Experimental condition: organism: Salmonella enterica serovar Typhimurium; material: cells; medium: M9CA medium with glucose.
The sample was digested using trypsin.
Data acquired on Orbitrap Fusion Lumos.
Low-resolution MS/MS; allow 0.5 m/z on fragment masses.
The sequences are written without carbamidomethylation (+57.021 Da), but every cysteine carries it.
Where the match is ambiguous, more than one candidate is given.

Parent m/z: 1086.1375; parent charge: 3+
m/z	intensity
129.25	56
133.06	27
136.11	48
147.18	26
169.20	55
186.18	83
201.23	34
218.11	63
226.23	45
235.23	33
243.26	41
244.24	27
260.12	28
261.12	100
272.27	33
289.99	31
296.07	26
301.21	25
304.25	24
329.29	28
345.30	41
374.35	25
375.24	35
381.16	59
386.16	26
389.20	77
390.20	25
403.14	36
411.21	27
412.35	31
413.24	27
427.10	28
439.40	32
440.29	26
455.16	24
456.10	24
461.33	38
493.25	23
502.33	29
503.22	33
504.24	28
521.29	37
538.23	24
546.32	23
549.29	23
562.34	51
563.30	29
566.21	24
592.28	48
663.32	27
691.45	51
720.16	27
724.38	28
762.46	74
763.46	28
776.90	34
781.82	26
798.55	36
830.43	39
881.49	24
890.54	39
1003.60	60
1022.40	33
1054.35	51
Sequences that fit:
  GQGCYATGAGTGIGCYMM[Oxidation]GNDDLKAETSINK | 0.45
  GQGCYATGAGTGIGCYM[Oxidation]MGNDDLKAETSINK | 0.40
Same sequence; the site is what is uncertain.
Precursor neutral mass: 3255.391 Da
Matched peaks for the leading candidate: 261.12 (y2), 186.18 (b2), 762.46 (y7), 1003.60 (y9), 562.34 (y5), 691.45 (y6), 136.11 (Y immonium), 243.26 (b3 or y2-H2O), 890.54 (y8), 461.33 (y4), 403.14 (b4), 502.33 (y9^2), 763.46 (y7+i), 386.16 (b4-NH3), 147.18 (y1), 374.35 (y3), 538.23 (a5), 566.21 (b5), 549.29 (b5-NH3)